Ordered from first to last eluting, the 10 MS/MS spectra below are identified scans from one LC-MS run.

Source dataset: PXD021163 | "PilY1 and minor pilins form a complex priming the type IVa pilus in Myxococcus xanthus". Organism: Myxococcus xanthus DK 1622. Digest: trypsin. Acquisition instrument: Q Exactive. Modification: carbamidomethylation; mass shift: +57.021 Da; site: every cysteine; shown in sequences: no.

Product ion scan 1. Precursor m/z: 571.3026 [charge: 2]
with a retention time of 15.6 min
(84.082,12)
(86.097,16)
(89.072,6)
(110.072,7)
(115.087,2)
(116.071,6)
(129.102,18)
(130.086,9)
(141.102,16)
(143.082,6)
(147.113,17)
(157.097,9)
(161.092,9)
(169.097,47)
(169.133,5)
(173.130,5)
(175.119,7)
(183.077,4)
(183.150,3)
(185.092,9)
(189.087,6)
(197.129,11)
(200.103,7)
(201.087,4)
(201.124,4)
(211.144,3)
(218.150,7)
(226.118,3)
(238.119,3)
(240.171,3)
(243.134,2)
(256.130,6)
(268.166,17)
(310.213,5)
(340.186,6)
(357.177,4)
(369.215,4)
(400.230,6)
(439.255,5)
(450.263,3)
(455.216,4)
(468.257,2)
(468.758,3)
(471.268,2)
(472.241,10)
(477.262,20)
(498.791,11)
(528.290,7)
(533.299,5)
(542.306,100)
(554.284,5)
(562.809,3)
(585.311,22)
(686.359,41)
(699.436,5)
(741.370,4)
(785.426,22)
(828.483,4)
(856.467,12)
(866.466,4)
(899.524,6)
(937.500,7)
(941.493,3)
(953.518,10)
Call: STPAVTGGAGPAR
Estimated probability: 99%
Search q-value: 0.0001
Explained peaks:
- a2, 161.092
- y1, 175.119
- b2, 189.087
- internal AGP, 226.118
- internal PAV, 268.166
- b4, 357.177
- internal TPAV, 369.215
- y4, 400.230
- y11-H2O²⁺, 468.257
- y5, 471.268
- y11²⁺, 477.262
- y6, 528.290
- y7, 585.311
- y8, 686.359
- y9, 785.426
- y10, 856.467
- y11, 953.518

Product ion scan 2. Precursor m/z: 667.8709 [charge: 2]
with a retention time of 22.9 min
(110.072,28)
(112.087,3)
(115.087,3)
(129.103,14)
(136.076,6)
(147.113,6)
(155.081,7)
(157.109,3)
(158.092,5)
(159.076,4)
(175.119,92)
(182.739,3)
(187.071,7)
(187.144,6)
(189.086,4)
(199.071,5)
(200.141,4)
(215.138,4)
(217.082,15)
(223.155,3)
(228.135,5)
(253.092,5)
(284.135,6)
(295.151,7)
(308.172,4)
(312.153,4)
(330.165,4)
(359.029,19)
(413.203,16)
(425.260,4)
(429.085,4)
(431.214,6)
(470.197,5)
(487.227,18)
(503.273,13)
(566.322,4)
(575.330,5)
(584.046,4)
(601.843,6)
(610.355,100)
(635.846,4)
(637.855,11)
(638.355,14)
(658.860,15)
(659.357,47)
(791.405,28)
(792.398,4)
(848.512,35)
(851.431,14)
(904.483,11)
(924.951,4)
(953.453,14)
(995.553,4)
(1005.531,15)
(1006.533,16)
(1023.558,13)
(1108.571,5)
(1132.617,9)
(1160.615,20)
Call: DASGRPLNIVHR
Estimated probability: 90%
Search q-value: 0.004
Explained peaks:
- imm(H), 110.072
- imm(R-NH3), 112.087
- y1-H2O, 157.109
- y1-NH3, 158.092
- a2, 159.076
- y1, 175.119
- b2, 187.071
- internal LN-CO, 200.141
- internal LN, 228.135
- y2-NH3, 295.151
- b5-NH3, 470.197
- b5, 487.227
- b10-H2O²⁺, 503.273
- y10-NH3²⁺, 566.322
- y11-NH3²⁺, 601.843
- y11²⁺, 610.355
- parent-H2O²⁺, 658.860
- parent-NH3²⁺, 659.357
- y7, 848.512
- b10-NH3, 1006.533
- b10, 1023.558
- a11, 1132.617
- b11, 1160.615

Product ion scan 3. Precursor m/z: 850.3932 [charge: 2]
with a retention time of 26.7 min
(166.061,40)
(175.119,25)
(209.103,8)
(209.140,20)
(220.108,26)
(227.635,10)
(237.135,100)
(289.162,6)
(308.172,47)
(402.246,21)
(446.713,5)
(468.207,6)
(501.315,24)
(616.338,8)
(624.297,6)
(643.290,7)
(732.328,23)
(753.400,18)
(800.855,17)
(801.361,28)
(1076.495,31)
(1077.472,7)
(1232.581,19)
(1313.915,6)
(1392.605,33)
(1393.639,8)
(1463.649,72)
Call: VHACGVCYHDVINR
Estimated probability: 99%
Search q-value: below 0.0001
Explained peaks:
- y1, 175.119
- internal HA, 209.103
- a2, 209.140
- b2, 237.135
- y2, 289.162
- b3, 308.172
- y3, 402.246
- b4, 468.207
- y4, 501.315
- y5, 616.338
- b6, 624.297
- y12²⁺, 732.328
- y6, 753.400
- y13²⁺, 800.855
- y13²⁺+i, 801.361
- y8, 1076.495
- y10, 1232.581
- y11, 1392.605
- y12, 1463.649

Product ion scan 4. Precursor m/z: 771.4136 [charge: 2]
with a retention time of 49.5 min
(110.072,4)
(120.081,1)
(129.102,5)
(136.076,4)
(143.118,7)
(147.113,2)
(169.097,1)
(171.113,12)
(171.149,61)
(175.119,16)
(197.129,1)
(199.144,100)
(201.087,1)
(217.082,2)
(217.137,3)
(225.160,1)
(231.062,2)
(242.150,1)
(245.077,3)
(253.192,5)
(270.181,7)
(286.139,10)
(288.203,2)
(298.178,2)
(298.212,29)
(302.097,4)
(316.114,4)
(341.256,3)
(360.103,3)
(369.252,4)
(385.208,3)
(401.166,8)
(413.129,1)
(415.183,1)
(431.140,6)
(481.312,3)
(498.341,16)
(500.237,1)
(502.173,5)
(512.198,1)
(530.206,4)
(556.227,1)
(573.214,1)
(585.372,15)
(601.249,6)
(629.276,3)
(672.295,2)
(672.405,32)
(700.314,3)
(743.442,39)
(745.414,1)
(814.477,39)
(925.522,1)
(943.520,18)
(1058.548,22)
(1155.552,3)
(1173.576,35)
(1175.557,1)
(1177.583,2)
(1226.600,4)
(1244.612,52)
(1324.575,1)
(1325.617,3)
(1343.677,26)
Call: VVVADDEAASSPLIR
Estimated probability: 99%
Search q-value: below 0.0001
Explained peaks:
- internal VA-CO, 143.118
- internal VA, 171.113
- a2, 171.149
- y1, 175.119
- b2, 199.144
- internal EA, 201.087
- internal DE-CO, 217.082
- internal DD, 231.062
- internal DE, 245.077
- internal VVA, 270.181
- internal VAD, 286.139
- y2, 288.203
- internal SPL, 298.178
- b3, 298.212
- internal ADD, 302.097
- internal DEA, 316.114
- a4, 341.256
- internal DDE, 360.103
- b4, 369.252
- internal VVAD, 385.208
- internal VADD, 401.166
- internal ADDE, 431.140
- y4-NH3, 481.312
- y4, 498.341
- y5, 585.372
- y6, 672.405
- y7, 743.442
- y8, 814.477
- y9, 943.520
- y10, 1058.548
- y11, 1173.576
- y12-H2O, 1226.600
- y12, 1244.612
- y13, 1343.677

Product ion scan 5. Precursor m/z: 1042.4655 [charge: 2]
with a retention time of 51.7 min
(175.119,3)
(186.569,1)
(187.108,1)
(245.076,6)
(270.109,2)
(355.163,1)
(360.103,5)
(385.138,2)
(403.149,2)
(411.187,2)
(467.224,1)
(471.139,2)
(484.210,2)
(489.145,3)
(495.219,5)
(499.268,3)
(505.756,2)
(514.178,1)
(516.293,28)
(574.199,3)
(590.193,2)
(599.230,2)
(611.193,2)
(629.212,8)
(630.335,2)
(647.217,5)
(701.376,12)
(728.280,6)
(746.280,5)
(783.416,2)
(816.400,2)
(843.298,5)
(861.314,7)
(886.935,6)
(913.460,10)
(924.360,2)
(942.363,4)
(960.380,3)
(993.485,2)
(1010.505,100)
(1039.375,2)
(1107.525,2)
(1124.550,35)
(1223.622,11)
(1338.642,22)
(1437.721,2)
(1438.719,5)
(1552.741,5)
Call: GTEDEDVDVNPPDANPPFR
Estimated probability: 99%
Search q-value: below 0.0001
Explained peaks:
- y1, 175.119
- internal ED, 245.076
- b3-H2O, 270.109
- internal DED, 360.103
- b4-H2O, 385.138
- b4, 403.149
- internal EDED, 489.145
- internal PPDAN, 495.219
- y4-NH3, 499.268
- y9²⁺, 505.756
- b5-H2O, 514.178
- y4, 516.293
- b6-H2O, 629.212
- y5, 630.335
- b6, 647.217
- y6, 701.376
- b7-H2O, 728.280
- b7, 746.280
- y7, 816.400
- b8-H2O, 843.298
- b8, 861.314
- y8, 913.460
- b9-H2O, 942.363
- b9, 960.380
- y9-NH3, 993.485
- y9, 1010.505
- y10-NH3, 1107.525
- y10, 1124.550
- y11, 1223.622
- y12, 1338.642
- y13, 1437.721
- y14, 1552.741

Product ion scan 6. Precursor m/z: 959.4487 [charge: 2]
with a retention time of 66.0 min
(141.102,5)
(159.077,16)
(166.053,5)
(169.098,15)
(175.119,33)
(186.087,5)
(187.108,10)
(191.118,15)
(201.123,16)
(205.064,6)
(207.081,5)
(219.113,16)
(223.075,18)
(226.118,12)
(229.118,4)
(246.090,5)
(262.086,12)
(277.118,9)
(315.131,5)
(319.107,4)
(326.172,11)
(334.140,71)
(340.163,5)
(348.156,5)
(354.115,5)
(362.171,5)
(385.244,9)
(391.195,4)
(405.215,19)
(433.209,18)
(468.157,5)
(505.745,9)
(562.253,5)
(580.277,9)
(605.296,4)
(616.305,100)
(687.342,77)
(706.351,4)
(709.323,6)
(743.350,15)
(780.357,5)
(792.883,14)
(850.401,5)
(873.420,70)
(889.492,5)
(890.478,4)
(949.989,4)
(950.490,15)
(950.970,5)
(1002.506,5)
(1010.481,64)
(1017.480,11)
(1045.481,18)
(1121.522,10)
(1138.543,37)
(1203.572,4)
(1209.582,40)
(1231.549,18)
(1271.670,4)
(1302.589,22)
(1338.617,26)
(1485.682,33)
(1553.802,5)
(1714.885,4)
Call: AFDVFEAQHWAPQSER
Estimated probability: 99%
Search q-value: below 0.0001
Explained peaks:
- internal AP-CO, 141.102
- internal AP, 169.098
- y1, 175.119
- a2, 191.118
- b2, 219.113
- internal PQ, 226.118
- internal FE, 277.118
- b3, 334.140
- internal FEA, 348.156
- internal FDV, 362.171
- y3, 391.195
- a4, 405.215
- b4, 433.209
- y8²⁺, 505.745
- b5, 580.277
- y10²⁺, 605.296
- y5, 616.305
- y6, 687.342
- b6, 709.323
- y12²⁺, 743.350
- b7, 780.357
- y13²⁺, 792.883
- y14²⁺, 850.401
- y7, 873.420
- y8, 1010.481
- a9, 1017.480
- b9, 1045.481
- y9-NH3, 1121.522
- y9, 1138.543
- y10, 1209.582
- b10, 1231.549
- b11, 1302.589
- y11, 1338.617
- y12, 1485.682

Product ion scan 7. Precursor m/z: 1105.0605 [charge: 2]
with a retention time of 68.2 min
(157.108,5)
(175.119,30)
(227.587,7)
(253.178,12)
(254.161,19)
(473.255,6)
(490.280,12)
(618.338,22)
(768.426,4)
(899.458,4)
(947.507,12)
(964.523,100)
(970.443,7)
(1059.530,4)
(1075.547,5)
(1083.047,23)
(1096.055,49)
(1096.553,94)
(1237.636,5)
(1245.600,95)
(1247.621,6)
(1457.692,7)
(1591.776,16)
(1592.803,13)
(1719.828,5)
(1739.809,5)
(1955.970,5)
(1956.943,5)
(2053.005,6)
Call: RPNIGITPDWSPAGEQPFAR
Estimated probability: 90%
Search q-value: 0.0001
Explained peaks:
- y1-H2O, 157.108
- y1, 175.119
- b2, 254.161
- y4-NH3, 473.255
- y4, 490.280
- y5, 618.338
- b9-NH3, 947.507
- b9, 964.523
- y10, 1059.530
- parent-H2O²⁺, 1096.055
- parent-NH3²⁺, 1096.553
- b11, 1237.636
- y11, 1245.600
- y13, 1457.692
- b15, 1591.776
- b16, 1719.828
- y18, 1955.970
- y19, 2053.005

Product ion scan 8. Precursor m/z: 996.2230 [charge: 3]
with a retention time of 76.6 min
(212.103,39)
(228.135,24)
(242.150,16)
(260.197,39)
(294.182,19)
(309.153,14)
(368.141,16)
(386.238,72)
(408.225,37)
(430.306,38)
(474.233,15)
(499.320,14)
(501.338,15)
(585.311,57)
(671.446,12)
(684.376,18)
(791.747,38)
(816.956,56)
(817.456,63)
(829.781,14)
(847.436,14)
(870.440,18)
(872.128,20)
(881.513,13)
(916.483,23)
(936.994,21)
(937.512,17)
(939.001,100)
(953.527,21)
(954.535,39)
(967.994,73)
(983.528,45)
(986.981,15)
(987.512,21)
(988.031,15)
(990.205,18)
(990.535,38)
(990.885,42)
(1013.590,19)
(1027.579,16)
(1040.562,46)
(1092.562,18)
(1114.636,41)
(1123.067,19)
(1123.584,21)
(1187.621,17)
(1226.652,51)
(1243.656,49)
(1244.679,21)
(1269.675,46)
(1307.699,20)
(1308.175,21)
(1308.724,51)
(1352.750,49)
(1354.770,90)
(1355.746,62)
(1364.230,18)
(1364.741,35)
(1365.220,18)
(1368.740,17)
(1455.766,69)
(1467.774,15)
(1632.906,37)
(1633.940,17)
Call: TSERPLWIGSVKPNIGHTEAAAGIAGLIK
Estimated probability: 99%
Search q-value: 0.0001
Explained peaks:
- internal PN, 212.103
- internal NI, 228.135
- internal AGI, 242.150
- y2, 260.197
- y4, 430.306
- b4, 474.233
- y5, 501.338
- y7, 671.446
- b6, 684.376
- y17²⁺, 816.956
- y17²⁺+i, 817.456
- b7, 870.440
- b17²⁺, 936.994
- b8, 983.528
- parent-H2O³⁺, 990.205
- parent-NH3³⁺, 990.535
- y11, 1013.590
- b9, 1040.562
- y12, 1114.636
- b21²⁺, 1123.067
- b11, 1226.652
- b24²⁺, 1243.656
- b26²⁺, 1307.699
- y14, 1308.724
- b12, 1354.770
- b27-NH3²⁺, 1355.746
- b27²⁺, 1364.230
- b27²⁺+i, 1364.741
- y17, 1632.906

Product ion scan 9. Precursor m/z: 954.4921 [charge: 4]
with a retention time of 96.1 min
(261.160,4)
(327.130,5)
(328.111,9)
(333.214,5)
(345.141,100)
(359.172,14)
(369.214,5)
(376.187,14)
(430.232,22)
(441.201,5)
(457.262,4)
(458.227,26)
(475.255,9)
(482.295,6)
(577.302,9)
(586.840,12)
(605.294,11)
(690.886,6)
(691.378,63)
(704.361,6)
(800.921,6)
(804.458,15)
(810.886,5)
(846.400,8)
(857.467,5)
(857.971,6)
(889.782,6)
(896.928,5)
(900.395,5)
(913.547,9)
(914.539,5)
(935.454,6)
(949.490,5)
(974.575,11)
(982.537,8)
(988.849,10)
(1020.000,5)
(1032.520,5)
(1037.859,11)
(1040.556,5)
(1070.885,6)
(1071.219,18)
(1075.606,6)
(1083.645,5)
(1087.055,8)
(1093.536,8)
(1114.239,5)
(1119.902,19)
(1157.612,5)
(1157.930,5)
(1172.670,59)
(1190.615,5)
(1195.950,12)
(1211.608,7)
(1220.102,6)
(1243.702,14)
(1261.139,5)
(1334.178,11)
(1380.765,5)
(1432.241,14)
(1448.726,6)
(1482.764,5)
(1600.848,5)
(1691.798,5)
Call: TQDIFVFTPVTKDEDDHILGYHAPTGIIPNFVSK
Estimated probability: 99%
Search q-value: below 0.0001
Explained peaks:
- internal IF, 261.160
- b3-H2O, 327.130
- b3-NH3, 328.111
- y3, 333.214
- b3, 345.141
- internal PNF, 359.172
- internal PTGI, 369.214
- internal DIF, 376.187
- a4, 430.232
- b4-NH3, 441.201
- b4, 458.227
- internal DIFV, 475.255
- internal PTGII, 482.295
- y5-NH3, 577.302
- y11²⁺, 586.840
- b5, 605.294
- y13²⁺, 690.886
- y6, 691.378
- b6, 704.361
- y15²⁺, 800.921
- y7, 804.458
- y16²⁺, 857.467
- y16²⁺+i, 857.971
- y24³⁺, 889.782
- b8-NH3, 935.454
- y9, 974.575
- y18²⁺, 982.537
- y27³⁺, 988.849
- b9-NH3, 1032.520
- y28³⁺, 1037.859
- y29³⁺, 1070.885
- y29³⁺+i, 1071.219
- y10, 1075.606
- y30³⁺, 1119.902
- y31³⁺, 1157.612
- y11, 1172.670
- y32³⁺, 1195.950
- y12, 1243.702
- y24²⁺, 1334.178
- y13, 1380.765
- y26²⁺, 1432.241
- y27²⁺, 1482.764
- y15, 1600.848

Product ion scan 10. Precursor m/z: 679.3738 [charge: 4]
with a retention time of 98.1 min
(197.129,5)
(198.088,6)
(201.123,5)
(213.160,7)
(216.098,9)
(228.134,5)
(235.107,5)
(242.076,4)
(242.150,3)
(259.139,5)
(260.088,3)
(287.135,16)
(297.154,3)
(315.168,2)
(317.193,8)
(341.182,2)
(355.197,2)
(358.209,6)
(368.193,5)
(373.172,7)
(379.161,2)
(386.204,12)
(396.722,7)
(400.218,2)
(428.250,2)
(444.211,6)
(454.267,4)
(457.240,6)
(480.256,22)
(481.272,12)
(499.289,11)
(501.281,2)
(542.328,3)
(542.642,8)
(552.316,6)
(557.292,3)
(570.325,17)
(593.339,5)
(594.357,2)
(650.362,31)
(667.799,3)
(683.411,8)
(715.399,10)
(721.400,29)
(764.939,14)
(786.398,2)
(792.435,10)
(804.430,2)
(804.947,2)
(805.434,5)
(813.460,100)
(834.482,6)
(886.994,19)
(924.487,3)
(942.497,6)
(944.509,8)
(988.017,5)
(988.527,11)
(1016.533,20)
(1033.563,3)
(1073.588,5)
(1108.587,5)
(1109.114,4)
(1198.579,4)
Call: ASGAVLALGSDFPVERPNVLAGLYAAR
Estimated probability: 99%
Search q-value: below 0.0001
Explained peaks:
- internal PV, 197.129
- b3-H2O, 198.088
- internal VL, 213.160
- b3, 216.098
- internal GAV, 228.134
- internal YA, 235.107
- internal GSD-H2O, 242.076
- internal ALG, 242.150
- a4, 259.139
- internal GSD, 260.088
- b4, 287.135
- internal SGAV, 315.168
- y3, 317.193
- a5, 358.209
- b5-H2O, 368.193
- internal LGSD, 373.172
- b5, 386.204
- y4, 480.256
- b6-H2O, 481.272
- b6, 499.289
- a7, 542.328
- y15³⁺, 542.642
- b7-H2O, 552.316
- b7, 570.325
- y5, 593.339
- y6, 650.362
- b8, 683.411
- y13²⁺, 715.399
- y7, 721.400
- y14²⁺, 764.939
- y15-NH3²⁺, 804.947
- y15²⁺, 813.460
- y8, 834.482
- y16²⁺, 886.994
- b11-H2O, 924.487
- b11, 942.497
- y17²⁺, 944.509
- y18²⁺, 988.017
- b20-H2O²⁺, 988.527
- y19²⁺, 1016.533
- y21²⁺, 1108.587
- b23-H2O²⁺, 1109.114